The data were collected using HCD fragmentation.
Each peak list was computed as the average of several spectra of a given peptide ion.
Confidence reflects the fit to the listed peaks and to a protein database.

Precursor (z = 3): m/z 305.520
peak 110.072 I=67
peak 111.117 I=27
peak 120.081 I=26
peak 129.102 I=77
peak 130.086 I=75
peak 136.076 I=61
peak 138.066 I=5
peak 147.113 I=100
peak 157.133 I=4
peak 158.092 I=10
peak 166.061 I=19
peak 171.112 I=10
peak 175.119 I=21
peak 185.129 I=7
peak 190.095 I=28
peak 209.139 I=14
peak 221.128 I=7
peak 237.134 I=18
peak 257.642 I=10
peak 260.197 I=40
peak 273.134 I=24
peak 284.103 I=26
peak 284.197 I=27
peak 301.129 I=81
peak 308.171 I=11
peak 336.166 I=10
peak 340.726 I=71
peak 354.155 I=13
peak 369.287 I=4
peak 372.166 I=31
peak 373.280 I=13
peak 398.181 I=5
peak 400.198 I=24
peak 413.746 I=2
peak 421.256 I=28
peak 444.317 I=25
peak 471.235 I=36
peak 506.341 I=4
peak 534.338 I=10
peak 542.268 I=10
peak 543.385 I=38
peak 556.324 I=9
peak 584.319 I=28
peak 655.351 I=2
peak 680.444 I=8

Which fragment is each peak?
110.072 -> immonium H | 129.102 -> y1-H2O | 130.086 -> y1-NH3 | 136.076 -> immonium Y | 147.113 -> y1 | 157.133 -> AL-CO internal | 171.112 -> VA internal | 185.129 -> AL internal | 209.139 -> HV-CO internal | 237.134 -> HV internal | 260.197 -> y2 | 273.134 -> YH-CO internal | 284.197 -> VAL internal | 301.129 -> YH internal | 308.171 -> HVA internal | 340.726 -> y6^2 | 354.155 -> b3-H2O | 372.166 -> b3 | 373.280 -> y3 | 400.198 -> YHV internal | 413.746 -> y7-NH3^2 | 421.256 -> HVAL internal | 444.317 -> y4 | 471.235 -> b4 | 542.268 -> b5 | 543.385 -> y5 | 655.351 -> b6 | 680.444 -> y6

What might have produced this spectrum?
{"AYHVALIK": "99%"}

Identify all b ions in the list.
b3, b4, b5 and b6.

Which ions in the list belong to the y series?
y1, y2, y3, y4, y5 and y6.

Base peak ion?
m/z 147.113 represents y1, namely the last residue (K), charge 1+.

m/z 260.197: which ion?
The annotation at m/z 260.197 is y2, which stands for the last 2 residues (IK), charge 1+.